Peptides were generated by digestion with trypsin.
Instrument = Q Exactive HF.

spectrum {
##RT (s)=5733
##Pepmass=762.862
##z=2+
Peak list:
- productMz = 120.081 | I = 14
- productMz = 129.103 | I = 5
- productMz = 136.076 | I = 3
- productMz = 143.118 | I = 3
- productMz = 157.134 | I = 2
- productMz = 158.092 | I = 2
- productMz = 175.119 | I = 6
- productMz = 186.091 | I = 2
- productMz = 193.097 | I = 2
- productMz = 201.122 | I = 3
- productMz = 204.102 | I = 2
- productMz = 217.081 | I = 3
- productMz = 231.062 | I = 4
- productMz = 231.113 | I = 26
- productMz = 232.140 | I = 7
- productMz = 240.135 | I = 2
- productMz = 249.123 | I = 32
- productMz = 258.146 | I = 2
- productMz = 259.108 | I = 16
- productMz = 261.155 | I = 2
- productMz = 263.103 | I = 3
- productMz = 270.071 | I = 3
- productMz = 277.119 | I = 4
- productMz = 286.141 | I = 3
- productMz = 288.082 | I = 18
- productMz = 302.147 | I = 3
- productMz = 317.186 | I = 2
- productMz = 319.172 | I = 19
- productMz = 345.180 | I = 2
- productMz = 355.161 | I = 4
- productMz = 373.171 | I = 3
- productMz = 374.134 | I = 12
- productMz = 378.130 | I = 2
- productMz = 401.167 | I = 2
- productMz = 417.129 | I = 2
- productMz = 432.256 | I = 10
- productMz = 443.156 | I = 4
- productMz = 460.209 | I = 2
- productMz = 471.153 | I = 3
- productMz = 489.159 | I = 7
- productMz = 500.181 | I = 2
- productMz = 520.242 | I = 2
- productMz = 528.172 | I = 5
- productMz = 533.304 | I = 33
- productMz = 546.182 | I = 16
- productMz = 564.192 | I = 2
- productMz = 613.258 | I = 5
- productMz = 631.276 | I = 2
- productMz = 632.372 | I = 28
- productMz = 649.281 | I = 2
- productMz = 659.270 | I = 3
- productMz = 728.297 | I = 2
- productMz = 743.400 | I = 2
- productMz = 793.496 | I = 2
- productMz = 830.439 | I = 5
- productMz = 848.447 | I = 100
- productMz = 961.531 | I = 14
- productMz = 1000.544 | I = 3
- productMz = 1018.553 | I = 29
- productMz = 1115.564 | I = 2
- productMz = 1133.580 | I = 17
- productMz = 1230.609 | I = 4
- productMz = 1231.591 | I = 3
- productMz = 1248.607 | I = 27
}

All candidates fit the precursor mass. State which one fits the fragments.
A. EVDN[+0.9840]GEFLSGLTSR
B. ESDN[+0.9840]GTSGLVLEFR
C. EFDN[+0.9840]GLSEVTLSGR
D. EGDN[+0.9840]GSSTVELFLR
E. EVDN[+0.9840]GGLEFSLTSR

Select C (EFDN[+0.9840]GLSEVTLSGR). Ion types: b and y; matched: 2 for A, 2 for B, 13 for C, 2 for D and 1 for E.

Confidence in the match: 99%
Ions assigned:
120.081	imm. F
158.092	y1-NH3
175.119	y1
201.122	internal-LS
217.081	internal-SE
231.062	internal-DN[+0.9840]
232.140	y2
240.135	internal-GLS-H2O
249.123	a2
258.146	internal-GLS
259.108	b2-H2O
263.103	internal-FD
277.119	b2
286.141	internal-N[+0.9840]GL
288.082	internal-DN[+0.9840]G
302.147	y3-NH3
319.172	y3
373.171	internal-N[+0.9840]GLS
374.134	b3-H2O
378.130	internal-FDN[+0.9840]
401.167	internal-DN[+0.9840]GL
432.256	y4
489.159	b4-H2O
533.304	y5
546.182	b5-H2O
564.192	b5
632.372	y6
659.270	b6-H2O
743.400	y7-H2O
830.439	y8-H2O
848.447	y8
961.531	y9
1000.544	y10-H2O
1018.553	y10
1115.564	y11-H2O
1133.580	y11
1248.607	y12